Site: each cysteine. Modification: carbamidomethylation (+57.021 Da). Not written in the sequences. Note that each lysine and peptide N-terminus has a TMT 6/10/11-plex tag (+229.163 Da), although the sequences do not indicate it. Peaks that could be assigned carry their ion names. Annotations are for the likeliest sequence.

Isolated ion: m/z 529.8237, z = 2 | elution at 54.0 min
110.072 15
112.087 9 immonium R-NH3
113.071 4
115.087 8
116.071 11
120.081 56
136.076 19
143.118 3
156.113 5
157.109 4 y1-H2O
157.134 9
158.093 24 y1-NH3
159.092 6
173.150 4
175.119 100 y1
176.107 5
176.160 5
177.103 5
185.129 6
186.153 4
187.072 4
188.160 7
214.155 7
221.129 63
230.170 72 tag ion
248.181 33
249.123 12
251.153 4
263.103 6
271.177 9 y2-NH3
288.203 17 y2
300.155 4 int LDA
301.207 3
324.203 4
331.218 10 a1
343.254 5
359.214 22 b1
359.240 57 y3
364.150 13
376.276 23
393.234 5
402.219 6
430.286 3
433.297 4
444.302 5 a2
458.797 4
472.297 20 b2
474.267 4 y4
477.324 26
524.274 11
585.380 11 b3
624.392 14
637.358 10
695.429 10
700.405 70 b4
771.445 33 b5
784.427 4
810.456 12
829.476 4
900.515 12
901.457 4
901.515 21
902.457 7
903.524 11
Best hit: ELLDAIR (0.98)
Calculated monoisotopic mass: 1057.6334 Da
Error: -0.6 ppm
Intensity explained: 47%
Backbone bonds with an ion: 6 of 6
From protein: Histidinol dehydrogenase (hisD, Q5MZ26)
Location: 83-89
Measured neutral mass: 1057.633 Da
Order not fixed by the main ion series: none

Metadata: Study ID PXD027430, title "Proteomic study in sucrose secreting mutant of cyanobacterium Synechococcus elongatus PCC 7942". Source organism: Synechococcus elongatus PCC 7942 = FACHB-805. The peptides come from proteins digested with trypsin. Acquired on Q Exactive HF.